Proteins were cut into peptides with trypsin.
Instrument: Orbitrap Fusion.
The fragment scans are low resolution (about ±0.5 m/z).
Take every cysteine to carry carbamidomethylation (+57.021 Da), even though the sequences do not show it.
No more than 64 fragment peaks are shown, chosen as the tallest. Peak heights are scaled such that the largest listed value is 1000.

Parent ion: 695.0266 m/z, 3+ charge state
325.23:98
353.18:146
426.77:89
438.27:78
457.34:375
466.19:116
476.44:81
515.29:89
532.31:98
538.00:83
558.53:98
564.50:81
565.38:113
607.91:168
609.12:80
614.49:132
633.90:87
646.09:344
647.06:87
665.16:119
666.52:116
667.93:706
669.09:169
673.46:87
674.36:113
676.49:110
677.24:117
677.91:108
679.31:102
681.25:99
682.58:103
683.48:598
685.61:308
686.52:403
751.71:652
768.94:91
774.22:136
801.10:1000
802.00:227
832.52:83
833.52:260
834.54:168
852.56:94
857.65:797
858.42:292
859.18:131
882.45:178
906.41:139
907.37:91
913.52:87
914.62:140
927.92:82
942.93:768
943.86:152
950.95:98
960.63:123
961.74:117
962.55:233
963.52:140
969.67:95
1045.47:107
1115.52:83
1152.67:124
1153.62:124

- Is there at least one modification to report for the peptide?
  The answer is yes: oxidation on M13.

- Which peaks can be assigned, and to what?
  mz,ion
532.31,y(5)
913.52,y(8) +PM(+15.99)H
1115.52,y(10) +SD
558.53,y(10) 2+
607.91,y(11) 2+ +V
751.71,y(13) 2+ +TW
801.10,y(14) 2+ +V
857.65,y(15) 2+ +I
942.93,y(17) 2+ +GL
683.48,b(7)
353.18,b(4)-NH3
565.38,b(6)-NH3
457.34,y(8) 2+ or y(4)-H2O

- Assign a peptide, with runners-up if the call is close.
  QAGLIVTWVSDPM(+15.99)HGNTIK
Est. probability: 99%

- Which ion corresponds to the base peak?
  m/z 801.10 is labelled y(14) 2+, which refers to the last 14 residues (VTWVSDPMHGNTIK), charge 2+.

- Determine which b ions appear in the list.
  b7.